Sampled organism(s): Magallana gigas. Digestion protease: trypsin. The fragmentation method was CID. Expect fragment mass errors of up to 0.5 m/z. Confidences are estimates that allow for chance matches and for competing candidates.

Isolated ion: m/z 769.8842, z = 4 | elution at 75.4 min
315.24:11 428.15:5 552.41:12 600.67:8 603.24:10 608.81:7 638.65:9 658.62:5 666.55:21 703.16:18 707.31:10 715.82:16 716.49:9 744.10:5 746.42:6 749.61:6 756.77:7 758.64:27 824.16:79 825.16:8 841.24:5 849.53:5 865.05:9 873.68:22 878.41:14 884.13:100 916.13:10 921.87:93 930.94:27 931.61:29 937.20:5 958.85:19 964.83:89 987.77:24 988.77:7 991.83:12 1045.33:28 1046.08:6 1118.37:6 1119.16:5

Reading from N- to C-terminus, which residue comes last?
Arginine, written R.

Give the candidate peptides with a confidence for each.
#1 NAEIGNKNFDLDVLEEAYTTEHWLVR	99%

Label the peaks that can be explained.
y22+++: 884.13
y23+++ or y15-H2O++: 921.87
y24+++: 964.83
y13++: 824.16
y17++: 1045.33
y15++: 930.94
y16++: 987.77
y14++: 873.68
b12++: 666.55
y11++: 703.16
b13++: 715.82
b10++: 552.41
b3: 315.24
b13-NH3++ or b13-H2O++: 707.31
y10++: 638.65
b11++: 608.81
y18++: 1118.37
b8: 841.24
b4: 428.15
b17++: 937.20